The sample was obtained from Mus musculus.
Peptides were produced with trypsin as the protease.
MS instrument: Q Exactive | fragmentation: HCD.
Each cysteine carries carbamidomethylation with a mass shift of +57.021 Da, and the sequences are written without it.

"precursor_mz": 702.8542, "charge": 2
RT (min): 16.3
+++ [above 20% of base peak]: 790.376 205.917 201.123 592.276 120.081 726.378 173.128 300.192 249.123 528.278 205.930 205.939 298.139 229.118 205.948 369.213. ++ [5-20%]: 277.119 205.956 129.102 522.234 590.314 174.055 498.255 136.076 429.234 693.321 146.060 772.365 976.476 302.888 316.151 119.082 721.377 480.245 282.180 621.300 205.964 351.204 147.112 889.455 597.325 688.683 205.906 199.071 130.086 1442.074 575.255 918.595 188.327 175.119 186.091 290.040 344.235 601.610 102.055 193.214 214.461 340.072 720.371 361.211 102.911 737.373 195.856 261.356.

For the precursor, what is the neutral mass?
Neutral mass: 1403.694 Da; formula: (m/z − 1.00728) × 2.

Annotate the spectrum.
147.11 = y1 +K; 592.28 = y5; 693.32 = y6 +T; 790.38 = y7 +P; 976.48 = y9 +SV; 201.12 = b2 +SL; 300.19 = b3 +V; 429.23 = b4 +E; 129.10 = y1-18; 130.09 = y1-17; 528.28 = y5-64; 575.26 = y5-17; 726.38 = y7-64; 772.37 = y7-18; 282.18 = b3-18; 498.26 = b5-18; 597.33 = b6-18; 173.13 = a2; 298.14 = internal VES-18; 316.15 = internal VES; 102.06 = E immonium

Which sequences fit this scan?
SLVESVPTPSM[Oxidation]NK
ID confidence: 99%
Could also be: none close

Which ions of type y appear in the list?
y1, y5, y6, y7 and y9.